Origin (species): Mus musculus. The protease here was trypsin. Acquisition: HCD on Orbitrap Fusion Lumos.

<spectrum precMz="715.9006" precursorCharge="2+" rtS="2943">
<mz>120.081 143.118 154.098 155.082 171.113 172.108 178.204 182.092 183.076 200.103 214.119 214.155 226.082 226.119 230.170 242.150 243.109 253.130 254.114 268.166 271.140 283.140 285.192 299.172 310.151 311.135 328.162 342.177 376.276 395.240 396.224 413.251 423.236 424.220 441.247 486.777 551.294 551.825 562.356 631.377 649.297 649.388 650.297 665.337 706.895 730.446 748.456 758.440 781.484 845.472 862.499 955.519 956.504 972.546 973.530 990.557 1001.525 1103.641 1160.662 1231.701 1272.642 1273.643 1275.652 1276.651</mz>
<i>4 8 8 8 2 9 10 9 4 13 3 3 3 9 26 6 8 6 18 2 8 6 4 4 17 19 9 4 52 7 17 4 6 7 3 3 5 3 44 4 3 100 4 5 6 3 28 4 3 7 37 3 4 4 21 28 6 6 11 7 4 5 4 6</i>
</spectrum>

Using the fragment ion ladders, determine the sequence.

The neutral mass calculated from the precursor m/z 715.9006 and charge 2+ is 1429.787 Da.

y ions in order from the C-terminus, measured from water plus a proton (19.018):
y1 376.276: +357.258 = K(+229.16)
y2 562.356: +186.080 = W
y3 649.388: +87.032 = S
y4 748.456: +99.068 = V
y5 862.499: +114.043 = N
y6 990.557: +128.058 = Q
y7 1103.641: +113.084 = L/I
y8 1160.662: +57.021 = G
y9 1231.701: +71.039 = A
The last y ion falls 199.09 short of MH+, which corresponds to a gap that fits A + Q (order open)

b series | from N-terminus | start H+ (1.007):
b2 200.103: +199.096 = a gap that fits A + Q (order open)
b3 271.140: +71.037 = A
b4 328.162: +57.022 = G
b5 441.247: +113.085 = L/I

Reading, N- to C-terminus: [199.096]AGLQNVSWK(+229.16) (unresolved stretches are given as masses). Any L could be I.

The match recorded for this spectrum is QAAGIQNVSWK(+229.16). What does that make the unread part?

199.096 = QA (calculated 199.096)
Peptide mass: 1429.788 Da (calculated).

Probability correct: 99%
Assigned peaks: 376.276: y1, 562.356: y2, 649.388: y3, 748.456: y4, 862.499: y5, 990.557: y6, 1103.641: y7, 1160.662: y8, 1231.701: y9, 200.103: b2, 271.140: b3, 328.162: b4, 441.247: b5, 631.377: y3-H2O, 730.446: y4-H2O, 845.472: y5-NH3, 972.546: y6-H2O, 973.530: y6-NH3, 486.777: y6-H2O 2+, 182.092: b2-H2O, 183.076: b2-NH3, 253.130: b3-H2O, 254.114: b3-NH3, 310.151: b4-H2O, 311.135: b4-NH3, 423.236: b5-H2O, 424.220: b5-NH3, 551.294: b6-H2O, 665.337: b7-H2O, 172.108: a2, 413.251: a5, 706.895: parent-H2O 2+, 143.118: GI-CO internal, 171.113: GI internal, 214.119: NV internal, 214.155: IQ-CO internal, 242.150: IQ internal, 243.109: QN internal, 299.172: GIQ internal, 342.177: QNV internal, 230.170: intact tag